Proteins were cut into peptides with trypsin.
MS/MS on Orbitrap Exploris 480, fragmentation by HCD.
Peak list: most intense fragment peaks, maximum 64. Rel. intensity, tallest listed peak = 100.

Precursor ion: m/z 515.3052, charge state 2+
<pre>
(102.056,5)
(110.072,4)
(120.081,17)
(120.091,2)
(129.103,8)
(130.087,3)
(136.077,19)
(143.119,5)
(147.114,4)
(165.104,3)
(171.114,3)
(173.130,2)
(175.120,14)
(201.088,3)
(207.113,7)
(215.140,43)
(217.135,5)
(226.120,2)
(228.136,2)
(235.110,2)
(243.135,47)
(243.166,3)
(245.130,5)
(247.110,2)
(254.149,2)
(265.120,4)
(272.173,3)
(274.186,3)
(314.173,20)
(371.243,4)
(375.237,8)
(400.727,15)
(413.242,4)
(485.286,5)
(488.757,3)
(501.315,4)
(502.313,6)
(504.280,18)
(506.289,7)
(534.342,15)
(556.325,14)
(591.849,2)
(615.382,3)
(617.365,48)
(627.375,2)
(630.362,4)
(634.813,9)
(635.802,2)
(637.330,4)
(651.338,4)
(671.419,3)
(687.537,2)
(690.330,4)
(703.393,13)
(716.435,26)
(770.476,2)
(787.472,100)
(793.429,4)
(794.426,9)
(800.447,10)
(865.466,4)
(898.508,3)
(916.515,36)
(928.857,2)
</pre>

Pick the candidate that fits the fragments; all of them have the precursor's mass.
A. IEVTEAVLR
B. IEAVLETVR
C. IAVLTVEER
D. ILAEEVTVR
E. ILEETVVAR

Selected: B, IEAVLETVR. Count of matched b and y ions: 4 for A, 11 for B, 2 for C, 4 for D and 2 for E.

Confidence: 99%
Peak identities: 102.056: imm(E), 143.119: internal-AV-CO, 171.114: internal-AV, 175.120: y_1, 201.088: internal-EA, 215.140: a_2, 243.135: b_2, 274.186: y_2, 314.173: b_3, 375.237: y_3, 413.242: b_4, 504.280: y_4, 617.365: y_5, 716.435: y_6, 787.472: y_7, 898.508: y_8-H2O, 916.515: y_8
Probable second peptide in the scan: DDPFANPVR [z=2] - 371.243: y_3, 485.286: y_4, 556.325: y_5, 703.393: y_6, 800.447: y_7